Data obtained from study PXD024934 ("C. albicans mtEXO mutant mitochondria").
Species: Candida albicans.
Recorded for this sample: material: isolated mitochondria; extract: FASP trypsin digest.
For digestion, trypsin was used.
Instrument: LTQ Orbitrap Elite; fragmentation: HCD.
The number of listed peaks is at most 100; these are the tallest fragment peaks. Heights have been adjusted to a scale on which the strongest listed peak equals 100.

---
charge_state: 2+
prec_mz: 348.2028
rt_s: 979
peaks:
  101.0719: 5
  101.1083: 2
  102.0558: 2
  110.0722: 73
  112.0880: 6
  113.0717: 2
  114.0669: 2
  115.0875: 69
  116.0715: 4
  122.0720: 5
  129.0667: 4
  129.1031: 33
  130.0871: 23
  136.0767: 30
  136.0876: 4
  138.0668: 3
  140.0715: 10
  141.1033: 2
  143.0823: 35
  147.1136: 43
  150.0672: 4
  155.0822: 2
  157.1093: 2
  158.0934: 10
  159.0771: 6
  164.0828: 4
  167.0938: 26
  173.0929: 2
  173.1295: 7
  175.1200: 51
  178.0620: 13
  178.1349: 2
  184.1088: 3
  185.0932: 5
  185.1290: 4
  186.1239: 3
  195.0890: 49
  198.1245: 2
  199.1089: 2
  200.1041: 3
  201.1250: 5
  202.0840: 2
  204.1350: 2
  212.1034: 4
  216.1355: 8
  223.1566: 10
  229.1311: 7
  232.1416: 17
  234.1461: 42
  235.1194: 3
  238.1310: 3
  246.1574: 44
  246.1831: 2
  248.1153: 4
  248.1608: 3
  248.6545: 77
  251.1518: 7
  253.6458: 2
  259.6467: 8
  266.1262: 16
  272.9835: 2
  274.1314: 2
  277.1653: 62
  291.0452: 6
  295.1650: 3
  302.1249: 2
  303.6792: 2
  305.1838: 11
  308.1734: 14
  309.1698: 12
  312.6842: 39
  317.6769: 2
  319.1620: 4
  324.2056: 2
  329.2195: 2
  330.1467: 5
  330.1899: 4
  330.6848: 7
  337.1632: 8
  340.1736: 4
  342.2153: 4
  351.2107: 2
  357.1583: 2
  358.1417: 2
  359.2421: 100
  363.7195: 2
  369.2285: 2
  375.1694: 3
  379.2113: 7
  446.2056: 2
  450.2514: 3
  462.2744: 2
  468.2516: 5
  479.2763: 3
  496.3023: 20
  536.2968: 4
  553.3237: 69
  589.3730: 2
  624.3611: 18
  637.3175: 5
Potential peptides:
- AAGHIAR 0.99
Modified residues: none; Mass error: +5.2 ppm; Cleavages seen: 6 of 6; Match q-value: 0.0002; Stretches of unproven order: none
Peak labels: {"359.2421": "y3", "248.6545": "y4^2", "110.0722": "immonium H", "115.0875": "a2", "553.3237": "y5", "277.1653": "y5^2", "175.1200": "y1", "195.0890": "int. GH", "246.1574": "y2", "312.6842": "y6^2", "143.0823": "b2", "167.0938": "int. GH-CO", "496.3023": "y4", "624.3611": "y6", "266.1262": "int. AGH", "308.1734": "int. GHI", "309.1698": "a4", "223.1566": "int. HI-CO", "158.0934": "y1-NH3", "337.1632": "b4", "229.1311": "y2-NH3", "251.1518": "int. HI", "379.2113": "int. AGHI", "112.0880": "immonium R-NH3", "101.0719": "int. AG-CO", "536.2968": "y5-NH3", "129.0667": "int. AG", "342.2153": "y3-NH3", "185.1290": "int. IA", "200.1041": "b3", "479.2763": "y4-NH3", "450.2514": "b5", "157.1093": "y1-H2O"}